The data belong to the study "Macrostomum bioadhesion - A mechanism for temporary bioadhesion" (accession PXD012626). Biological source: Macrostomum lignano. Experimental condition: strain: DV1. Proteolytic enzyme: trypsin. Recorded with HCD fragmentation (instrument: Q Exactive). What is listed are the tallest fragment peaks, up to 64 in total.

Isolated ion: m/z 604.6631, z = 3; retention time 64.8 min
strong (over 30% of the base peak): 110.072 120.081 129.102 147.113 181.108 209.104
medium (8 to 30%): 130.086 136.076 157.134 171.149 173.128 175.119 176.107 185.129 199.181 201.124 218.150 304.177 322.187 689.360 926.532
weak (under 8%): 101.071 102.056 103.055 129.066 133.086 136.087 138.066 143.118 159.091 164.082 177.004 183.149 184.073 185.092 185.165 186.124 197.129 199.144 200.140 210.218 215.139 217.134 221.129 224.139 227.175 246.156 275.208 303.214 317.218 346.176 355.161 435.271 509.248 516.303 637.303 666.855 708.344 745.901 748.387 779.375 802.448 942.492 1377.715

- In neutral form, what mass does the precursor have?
  A neutral mass of 1810.967 Da follows from (m/z − 1.00728) × 3.

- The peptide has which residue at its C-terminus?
  It is lysine (K).

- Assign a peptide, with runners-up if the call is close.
  HALISGSDQGRPLYVAK, 0.99

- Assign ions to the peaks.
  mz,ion
101.071,immonium Q
110.072,immonium H
129.102,y1-H2O
130.086,y1-NH3
136.076,immonium Y
147.113,y1
157.134,internal AL-CO
181.108,a2
185.129,internal AL
199.181,internal LI-CO
200.140,y2-H2O
201.124,y2-NH3
209.104,b2
218.150,y2
227.175,internal LI
304.177,b3-H2O
317.218,y3
322.187,b3
435.271,b4
516.303,y9^2
666.855,b13^2
689.360,y13^2
745.901,y14^2
748.387,b14^2
802.448,y15^2
1377.715,y13

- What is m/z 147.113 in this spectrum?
  The peak at m/z 147.113 is y1: the last residue (K), charge 1+.